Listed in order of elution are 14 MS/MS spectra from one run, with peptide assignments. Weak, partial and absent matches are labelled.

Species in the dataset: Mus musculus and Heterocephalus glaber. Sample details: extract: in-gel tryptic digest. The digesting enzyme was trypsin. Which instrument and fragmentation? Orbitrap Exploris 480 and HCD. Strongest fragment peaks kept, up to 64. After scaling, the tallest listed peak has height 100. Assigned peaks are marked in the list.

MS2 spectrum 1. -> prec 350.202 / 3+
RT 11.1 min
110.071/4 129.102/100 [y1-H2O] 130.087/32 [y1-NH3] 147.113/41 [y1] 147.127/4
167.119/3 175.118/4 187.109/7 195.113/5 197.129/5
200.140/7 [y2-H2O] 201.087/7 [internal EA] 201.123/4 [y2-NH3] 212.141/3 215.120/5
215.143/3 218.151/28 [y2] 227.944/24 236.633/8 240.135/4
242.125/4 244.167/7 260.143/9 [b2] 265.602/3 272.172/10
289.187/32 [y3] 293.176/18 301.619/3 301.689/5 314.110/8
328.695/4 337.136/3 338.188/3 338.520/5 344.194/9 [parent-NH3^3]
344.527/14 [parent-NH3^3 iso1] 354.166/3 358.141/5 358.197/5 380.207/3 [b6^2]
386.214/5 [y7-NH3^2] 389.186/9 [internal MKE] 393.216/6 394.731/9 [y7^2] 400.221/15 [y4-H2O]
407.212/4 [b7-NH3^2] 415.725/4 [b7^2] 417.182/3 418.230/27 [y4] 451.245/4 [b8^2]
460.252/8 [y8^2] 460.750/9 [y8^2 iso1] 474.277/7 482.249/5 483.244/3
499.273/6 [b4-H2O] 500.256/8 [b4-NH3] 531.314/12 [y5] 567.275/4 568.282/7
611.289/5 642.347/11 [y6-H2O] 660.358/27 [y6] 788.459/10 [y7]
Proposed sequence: KMKELEAAK via the M+1 peak (0.99)
Bond coverage: 8 of 8; Precursor neutral mass: 1047.584 Da (M+1 peak)

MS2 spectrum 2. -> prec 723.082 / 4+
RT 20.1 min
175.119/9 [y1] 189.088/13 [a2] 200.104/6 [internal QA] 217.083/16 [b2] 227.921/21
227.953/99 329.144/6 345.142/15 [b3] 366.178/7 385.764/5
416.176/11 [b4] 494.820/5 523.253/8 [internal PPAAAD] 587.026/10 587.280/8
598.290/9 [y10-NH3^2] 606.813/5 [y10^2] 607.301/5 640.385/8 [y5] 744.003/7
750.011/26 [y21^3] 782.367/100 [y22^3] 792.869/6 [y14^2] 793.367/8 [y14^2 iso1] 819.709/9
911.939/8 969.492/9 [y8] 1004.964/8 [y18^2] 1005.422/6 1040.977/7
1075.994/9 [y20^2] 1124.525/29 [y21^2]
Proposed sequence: SEQAEPPAAADTHEAGDQN(+0.98)EAEKSHLR (0.50); else SEQAEPPAAADTHEAGDQ(+0.98)NEAEKSHLR (0.35)
The site of the modification is ambiguous.
Precursor neutral mass: 2888.299 Da

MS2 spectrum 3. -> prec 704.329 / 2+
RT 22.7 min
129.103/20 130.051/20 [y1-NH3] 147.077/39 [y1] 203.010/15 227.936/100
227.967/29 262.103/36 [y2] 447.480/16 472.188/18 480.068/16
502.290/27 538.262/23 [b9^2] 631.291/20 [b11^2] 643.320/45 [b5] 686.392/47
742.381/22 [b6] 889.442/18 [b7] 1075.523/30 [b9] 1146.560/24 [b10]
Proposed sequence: RKQN(+0.98)DVFGEADQ (0.55); else RKQ(+0.98)NDVFGEADQ (0.40)
The site of the modification is ambiguous.
Precursor neutral mass: 1406.643 Da

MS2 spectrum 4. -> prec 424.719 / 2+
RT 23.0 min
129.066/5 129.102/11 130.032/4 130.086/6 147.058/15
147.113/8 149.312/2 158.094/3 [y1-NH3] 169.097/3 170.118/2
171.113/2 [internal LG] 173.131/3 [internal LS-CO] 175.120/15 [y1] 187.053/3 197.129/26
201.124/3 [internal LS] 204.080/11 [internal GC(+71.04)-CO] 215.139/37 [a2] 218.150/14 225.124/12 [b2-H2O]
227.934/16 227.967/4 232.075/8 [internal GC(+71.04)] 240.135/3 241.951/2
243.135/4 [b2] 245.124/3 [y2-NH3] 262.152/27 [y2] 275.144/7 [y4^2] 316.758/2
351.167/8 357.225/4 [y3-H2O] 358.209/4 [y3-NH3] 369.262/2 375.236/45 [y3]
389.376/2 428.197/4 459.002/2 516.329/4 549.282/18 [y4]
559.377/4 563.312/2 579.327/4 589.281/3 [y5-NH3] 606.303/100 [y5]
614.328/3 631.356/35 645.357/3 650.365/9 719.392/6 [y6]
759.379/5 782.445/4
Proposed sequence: ELGC(+71.04)LSR (0.90)
Bond coverage: 6 of 6; Precursor neutral mass: 847.423 Da

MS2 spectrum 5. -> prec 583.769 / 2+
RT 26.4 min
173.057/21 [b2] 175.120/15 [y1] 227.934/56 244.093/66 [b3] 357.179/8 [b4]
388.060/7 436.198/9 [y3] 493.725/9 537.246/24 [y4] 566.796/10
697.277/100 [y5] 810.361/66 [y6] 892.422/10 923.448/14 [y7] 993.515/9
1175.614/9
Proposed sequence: DGALIC(+57.02)TSC(+71.04)R (0.75)
Precursor neutral mass: 1165.523 Da

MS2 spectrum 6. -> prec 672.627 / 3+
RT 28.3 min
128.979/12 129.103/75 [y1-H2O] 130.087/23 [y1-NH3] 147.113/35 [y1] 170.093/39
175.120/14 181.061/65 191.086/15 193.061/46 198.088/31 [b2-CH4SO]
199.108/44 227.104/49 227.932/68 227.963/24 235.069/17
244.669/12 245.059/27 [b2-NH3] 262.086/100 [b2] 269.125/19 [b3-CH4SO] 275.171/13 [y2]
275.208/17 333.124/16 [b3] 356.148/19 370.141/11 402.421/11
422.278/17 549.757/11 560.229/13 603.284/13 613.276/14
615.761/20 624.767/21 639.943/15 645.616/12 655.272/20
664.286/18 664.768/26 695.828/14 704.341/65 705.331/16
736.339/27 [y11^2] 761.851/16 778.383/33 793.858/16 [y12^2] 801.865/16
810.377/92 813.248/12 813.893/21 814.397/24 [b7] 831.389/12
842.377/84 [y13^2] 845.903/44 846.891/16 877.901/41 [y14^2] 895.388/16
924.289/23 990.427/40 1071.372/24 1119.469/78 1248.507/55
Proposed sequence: NM(+15.99)APDLRQDFNMM(+31.99)EQK (0.20); else NM(+15.99)APDLRQDFNM(+31.99)MEQK (0.20)
The site of the modification is ambiguous.
Precursor neutral mass: 2014.859 Da

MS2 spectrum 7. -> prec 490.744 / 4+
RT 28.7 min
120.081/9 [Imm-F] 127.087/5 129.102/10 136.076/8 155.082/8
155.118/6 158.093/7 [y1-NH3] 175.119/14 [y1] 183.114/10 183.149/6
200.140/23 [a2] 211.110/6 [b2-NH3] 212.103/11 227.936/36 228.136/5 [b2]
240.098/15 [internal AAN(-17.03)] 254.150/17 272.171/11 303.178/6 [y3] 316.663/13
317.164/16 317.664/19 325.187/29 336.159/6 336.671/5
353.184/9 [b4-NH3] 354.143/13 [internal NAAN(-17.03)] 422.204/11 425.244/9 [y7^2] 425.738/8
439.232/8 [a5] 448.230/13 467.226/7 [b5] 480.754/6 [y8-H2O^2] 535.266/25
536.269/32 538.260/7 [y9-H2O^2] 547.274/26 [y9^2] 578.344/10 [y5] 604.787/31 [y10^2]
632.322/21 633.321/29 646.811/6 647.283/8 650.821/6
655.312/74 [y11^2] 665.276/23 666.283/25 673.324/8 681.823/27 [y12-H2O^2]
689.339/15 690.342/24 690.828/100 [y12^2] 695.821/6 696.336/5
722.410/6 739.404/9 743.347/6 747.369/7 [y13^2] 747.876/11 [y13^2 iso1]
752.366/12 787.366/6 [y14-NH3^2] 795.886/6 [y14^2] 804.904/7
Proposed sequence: INAAN(-17.03)IATDDERDKFAGR (0.65); else IN(-17.03)AANIATDDERDKFAGR (0.10)
The site of the modification is ambiguous.
Precursor neutral mass: 1958.947 Da

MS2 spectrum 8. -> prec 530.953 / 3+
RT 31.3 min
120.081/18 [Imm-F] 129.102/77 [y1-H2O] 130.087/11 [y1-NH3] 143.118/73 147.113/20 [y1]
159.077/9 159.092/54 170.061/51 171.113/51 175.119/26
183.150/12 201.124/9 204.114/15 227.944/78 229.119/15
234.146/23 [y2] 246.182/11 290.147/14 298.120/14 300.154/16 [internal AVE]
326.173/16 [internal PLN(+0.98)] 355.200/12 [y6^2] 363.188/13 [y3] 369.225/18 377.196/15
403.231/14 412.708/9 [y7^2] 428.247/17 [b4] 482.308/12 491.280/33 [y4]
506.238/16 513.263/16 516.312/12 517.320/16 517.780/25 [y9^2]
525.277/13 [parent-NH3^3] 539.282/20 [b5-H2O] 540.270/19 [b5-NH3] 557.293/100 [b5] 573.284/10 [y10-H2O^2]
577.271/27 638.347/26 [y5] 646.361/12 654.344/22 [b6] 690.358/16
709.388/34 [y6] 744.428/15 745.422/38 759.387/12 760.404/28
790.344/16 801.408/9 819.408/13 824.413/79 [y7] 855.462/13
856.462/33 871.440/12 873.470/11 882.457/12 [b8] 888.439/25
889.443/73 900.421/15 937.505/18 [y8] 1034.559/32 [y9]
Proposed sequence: KAVEEPLN(+0.98)AFKESK (0.99)
Bond coverage: 10 of 13; Precursor neutral mass: 1589.837 Da

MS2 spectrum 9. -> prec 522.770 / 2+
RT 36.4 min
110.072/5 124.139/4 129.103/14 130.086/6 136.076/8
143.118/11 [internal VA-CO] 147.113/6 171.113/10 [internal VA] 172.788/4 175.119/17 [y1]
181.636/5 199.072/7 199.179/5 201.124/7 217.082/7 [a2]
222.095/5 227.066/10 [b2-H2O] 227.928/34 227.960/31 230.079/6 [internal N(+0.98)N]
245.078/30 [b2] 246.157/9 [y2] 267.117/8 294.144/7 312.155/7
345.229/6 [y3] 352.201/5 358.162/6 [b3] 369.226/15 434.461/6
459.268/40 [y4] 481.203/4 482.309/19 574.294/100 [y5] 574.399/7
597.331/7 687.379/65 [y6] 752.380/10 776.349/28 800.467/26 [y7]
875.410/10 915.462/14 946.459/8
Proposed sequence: EDLLN(+0.98)NVAR (0.95)
Bond coverage: 7 of 8; Precursor neutral mass: 1043.525 Da

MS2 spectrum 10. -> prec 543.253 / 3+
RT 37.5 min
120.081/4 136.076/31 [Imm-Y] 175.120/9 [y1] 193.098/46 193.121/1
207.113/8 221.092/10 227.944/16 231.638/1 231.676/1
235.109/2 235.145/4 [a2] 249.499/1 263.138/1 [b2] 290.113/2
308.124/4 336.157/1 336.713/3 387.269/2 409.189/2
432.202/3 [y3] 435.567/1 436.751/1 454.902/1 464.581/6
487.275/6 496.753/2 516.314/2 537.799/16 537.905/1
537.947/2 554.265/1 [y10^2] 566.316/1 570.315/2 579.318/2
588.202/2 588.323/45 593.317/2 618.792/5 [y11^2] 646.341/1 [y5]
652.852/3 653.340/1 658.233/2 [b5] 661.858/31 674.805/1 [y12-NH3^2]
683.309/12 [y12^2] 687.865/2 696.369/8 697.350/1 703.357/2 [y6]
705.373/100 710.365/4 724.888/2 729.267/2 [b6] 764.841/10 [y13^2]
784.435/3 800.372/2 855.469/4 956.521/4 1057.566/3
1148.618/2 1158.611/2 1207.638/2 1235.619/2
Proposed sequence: VYEEDAVPGLTPC(+57.02)R, carrying a sodium ion in place of a proton (+21.982 Da) at an undetermined site (0.75)
Precursor neutral mass: 1626.737 Da

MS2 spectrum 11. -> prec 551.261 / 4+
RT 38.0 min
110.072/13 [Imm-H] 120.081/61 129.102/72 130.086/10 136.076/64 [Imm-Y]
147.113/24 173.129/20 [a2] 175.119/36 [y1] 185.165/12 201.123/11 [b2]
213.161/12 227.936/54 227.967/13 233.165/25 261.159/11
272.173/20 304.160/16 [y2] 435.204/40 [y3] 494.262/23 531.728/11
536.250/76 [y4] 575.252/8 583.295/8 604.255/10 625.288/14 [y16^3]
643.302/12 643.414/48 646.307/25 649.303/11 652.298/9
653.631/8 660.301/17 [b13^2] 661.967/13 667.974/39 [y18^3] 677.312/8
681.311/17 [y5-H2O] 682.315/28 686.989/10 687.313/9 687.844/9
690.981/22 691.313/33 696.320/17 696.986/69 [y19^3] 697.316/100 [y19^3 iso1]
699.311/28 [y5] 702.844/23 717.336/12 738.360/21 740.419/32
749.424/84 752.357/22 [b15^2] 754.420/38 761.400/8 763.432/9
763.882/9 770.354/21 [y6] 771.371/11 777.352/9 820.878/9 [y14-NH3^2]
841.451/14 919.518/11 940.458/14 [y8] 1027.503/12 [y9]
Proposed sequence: ISGASEKDIVHSGLAYTMER plus a calcium ion in place of two protons (+37.947 Da), site not determined (0.90)
Precursor neutral mass: 2201.015 Da

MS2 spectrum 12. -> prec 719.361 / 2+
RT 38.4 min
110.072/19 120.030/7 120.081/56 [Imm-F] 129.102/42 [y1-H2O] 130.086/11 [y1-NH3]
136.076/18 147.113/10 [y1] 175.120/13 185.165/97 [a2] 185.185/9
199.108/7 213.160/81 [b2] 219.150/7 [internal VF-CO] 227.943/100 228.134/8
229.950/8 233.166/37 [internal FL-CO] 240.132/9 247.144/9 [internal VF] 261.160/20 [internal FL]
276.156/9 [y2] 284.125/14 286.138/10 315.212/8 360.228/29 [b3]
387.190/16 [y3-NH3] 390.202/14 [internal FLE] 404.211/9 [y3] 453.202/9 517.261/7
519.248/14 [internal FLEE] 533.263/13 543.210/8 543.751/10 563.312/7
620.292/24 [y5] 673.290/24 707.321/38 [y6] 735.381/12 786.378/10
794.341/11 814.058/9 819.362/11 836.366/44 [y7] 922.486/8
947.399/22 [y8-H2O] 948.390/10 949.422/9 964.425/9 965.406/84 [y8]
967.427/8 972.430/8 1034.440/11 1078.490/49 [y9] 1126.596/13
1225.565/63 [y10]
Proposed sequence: IVFLEESSQ(+0.98)QEK (0.90); else IVFLEESSQQ(+0.98)EK (0.10)
The site of the modification is ambiguous.
Bond coverage: 9 of 11; Precursor neutral mass: 1436.707 Da

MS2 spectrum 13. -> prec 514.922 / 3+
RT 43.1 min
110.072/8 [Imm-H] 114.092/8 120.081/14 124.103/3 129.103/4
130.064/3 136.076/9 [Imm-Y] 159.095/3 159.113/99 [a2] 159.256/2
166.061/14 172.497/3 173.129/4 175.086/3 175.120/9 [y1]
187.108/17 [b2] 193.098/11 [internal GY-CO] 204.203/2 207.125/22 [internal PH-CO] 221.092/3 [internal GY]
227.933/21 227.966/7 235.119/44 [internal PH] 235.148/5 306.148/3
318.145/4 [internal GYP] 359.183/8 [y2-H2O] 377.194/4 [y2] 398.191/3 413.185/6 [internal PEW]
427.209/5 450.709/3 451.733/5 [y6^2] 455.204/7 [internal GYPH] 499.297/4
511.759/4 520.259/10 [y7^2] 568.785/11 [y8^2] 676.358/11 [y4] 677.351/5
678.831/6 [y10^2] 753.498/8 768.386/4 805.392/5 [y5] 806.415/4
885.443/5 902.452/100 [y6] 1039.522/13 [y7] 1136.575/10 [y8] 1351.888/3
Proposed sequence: SVGYPHPEWIW(+15.99)R (0.75)
Precursor neutral mass: 1541.744 Da

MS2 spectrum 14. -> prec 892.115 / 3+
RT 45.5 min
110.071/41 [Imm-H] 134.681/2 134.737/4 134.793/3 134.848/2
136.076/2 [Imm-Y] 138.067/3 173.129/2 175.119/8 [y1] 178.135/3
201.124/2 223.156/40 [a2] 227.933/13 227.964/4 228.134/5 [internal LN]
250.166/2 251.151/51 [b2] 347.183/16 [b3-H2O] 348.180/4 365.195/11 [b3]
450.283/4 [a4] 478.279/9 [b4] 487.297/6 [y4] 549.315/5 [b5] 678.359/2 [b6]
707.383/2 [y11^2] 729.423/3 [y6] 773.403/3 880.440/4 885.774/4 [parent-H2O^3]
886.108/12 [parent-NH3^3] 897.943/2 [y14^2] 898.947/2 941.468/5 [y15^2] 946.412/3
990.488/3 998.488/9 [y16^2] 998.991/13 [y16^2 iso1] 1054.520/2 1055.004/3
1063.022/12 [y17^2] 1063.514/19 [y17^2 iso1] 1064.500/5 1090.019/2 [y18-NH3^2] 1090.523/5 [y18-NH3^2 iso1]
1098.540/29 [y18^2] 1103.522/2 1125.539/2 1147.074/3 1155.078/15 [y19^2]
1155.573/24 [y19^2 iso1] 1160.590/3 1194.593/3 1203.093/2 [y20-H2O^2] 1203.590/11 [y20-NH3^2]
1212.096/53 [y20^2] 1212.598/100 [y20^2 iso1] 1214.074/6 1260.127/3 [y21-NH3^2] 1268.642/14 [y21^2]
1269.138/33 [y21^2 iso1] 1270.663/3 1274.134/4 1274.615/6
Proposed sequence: HLNLAENSSYMHVYRELEQAIR via the M+1 peak (0.99)
Bond coverage: 12 of 21; Precursor neutral mass: 2673.323 Da (M+1 peak)